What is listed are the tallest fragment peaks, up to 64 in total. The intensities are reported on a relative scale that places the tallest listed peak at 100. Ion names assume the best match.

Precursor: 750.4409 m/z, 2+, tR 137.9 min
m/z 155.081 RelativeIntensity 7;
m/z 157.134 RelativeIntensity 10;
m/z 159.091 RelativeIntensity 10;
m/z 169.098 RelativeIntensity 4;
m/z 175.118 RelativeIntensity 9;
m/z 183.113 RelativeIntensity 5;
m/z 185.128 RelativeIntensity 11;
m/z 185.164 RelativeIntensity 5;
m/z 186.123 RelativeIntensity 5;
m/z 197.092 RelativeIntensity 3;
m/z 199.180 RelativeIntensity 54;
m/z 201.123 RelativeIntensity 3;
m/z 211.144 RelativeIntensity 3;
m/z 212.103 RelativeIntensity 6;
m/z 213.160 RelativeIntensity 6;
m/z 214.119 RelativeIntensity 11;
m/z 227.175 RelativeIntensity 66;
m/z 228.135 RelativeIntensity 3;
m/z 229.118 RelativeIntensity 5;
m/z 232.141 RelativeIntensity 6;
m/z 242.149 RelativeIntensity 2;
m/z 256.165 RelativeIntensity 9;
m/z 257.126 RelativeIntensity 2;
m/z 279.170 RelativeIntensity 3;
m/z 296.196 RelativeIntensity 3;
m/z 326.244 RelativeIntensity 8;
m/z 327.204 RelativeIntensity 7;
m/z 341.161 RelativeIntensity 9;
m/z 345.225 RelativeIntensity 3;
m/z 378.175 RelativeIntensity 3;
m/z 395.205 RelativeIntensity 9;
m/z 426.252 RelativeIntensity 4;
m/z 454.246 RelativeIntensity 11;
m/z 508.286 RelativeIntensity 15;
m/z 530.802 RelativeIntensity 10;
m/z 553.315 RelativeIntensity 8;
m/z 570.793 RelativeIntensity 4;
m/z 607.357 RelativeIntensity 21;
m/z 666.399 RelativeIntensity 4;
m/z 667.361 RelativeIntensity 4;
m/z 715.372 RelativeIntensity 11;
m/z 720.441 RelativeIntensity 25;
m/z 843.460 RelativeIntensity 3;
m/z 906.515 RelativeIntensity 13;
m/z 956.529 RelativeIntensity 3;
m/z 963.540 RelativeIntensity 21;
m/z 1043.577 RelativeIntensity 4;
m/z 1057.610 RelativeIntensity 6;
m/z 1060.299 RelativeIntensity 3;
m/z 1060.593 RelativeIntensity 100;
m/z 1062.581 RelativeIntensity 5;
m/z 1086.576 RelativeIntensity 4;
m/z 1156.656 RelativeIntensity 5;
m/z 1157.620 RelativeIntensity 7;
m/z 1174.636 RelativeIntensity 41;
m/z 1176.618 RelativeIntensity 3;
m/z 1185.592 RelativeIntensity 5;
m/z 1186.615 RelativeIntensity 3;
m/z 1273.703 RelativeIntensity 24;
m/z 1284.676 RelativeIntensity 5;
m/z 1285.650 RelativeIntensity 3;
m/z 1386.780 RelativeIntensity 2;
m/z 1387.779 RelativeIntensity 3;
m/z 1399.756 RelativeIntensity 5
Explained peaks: y1 (175.118) | y2 (232.141) | y3 (395.205) | y4 (508.286) | y5 (607.357) | y6 (720.441) | y7 (906.515) | y8 (963.540) | y9 (1060.593) | y9^2 (530.802) | y10 (1174.636) | y11 (1273.703) | y12 (1386.780) | b2 (227.175) | b3 (326.244) | y3-NH3 (378.175) | y9-NH3 (1043.577) | y10-NH3 (1157.620) | a2 (199.180) | int(PG) (155.081) | int(LV-CO) (185.164) | int(VN-CO) (186.123) | int(NP) (212.103) | int(LV) (213.160) | int(VN) (214.119) | int(LVN) (327.204) | int(PGW) (341.161) | int(PGWL) (454.246) | int(PGWLV) (553.315) | int(PGWLVI) (666.399) | immonium W (159.091) | y12+i (1387.779)
Peptide call: ILVNPGWLVIYGR (firm)
Molecular formula: C73H114N18O16; Calculated monoisotopic mass: 1498.8660 Da; Mass error: +0.8 ppm; Cleavages seen: 12 of 12; Protein: DNA topoisomerase (topB, Q1LHD5); Location: 443-455

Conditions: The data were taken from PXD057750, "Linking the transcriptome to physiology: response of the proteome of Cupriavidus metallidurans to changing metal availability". This sample is of Cupriavidus metallidurans CH34 origin. Recorded for this sample: medium: Tris-buffered mineral salt medium with sodium gluconate. The protein sample was treated with trypsin for digestion. Fragmentation by HCD; spectra measured on Orbitrap Exploris 480.